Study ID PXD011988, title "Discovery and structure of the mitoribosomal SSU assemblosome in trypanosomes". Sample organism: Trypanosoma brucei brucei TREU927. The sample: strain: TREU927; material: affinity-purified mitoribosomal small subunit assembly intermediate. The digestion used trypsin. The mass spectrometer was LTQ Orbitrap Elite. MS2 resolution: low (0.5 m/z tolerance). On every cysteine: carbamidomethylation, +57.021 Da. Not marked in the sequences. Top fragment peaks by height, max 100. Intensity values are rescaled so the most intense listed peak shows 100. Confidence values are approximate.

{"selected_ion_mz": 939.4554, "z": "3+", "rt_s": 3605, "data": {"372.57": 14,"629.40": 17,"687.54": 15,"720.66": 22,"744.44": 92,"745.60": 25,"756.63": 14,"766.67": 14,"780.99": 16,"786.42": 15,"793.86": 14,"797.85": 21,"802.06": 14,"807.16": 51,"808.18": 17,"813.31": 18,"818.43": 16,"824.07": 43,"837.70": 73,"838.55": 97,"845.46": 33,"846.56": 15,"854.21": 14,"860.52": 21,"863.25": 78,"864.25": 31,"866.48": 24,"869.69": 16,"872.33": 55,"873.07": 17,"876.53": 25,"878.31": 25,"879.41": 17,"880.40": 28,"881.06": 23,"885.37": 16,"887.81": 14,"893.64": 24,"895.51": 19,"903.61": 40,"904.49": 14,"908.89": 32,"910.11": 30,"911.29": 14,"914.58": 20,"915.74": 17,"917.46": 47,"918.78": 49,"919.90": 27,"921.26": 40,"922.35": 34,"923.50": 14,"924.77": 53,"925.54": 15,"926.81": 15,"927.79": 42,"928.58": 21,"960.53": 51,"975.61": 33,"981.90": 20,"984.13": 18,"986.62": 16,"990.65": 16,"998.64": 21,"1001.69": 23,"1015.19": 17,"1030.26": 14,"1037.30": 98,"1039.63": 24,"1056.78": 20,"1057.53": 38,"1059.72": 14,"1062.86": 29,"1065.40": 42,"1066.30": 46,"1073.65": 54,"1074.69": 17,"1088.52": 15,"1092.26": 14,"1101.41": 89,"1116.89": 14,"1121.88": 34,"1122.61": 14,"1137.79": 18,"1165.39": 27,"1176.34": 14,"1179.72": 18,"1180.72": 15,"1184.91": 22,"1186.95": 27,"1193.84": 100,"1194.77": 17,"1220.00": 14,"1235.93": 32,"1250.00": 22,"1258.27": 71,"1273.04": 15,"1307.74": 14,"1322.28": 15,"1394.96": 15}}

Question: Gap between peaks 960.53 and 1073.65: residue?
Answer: The interval measures 113.12 and matches leucine or isoleucine (L/I), residue mass 113.08.

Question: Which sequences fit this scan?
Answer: DSVEGQAQLEGMHFTIIDTPGMVQGR
Confidence: highly likely

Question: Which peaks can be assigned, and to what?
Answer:
- 629.40: y6-H2O+
- 687.54: b7+
- 744.44: y7+
- 745.60: y7+ isotope
- 786.42: y14++
- 845.46: y8+
- 846.56: y8+ isotope
- 872.33: b16++ or y24+++
- 880.40: y16++
- 960.53: y9+
- 986.62: b18++
- 1001.69: y18++
- 1037.30: b19++
- 1057.53: b10+
- 1065.40: y19++
- 1073.65: y10+
- 1074.69: y10+ isotope
- 1101.41: y20++
- 1165.39: y21++
- 1179.72: b22++
- 1193.84: y22++
- 1258.27: y23++
- 1307.74: y24++

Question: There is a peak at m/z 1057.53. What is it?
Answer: At m/z 1057.53: b10+, corresponding to the first 10 residues (DSVEGQAQLE), charge 1+.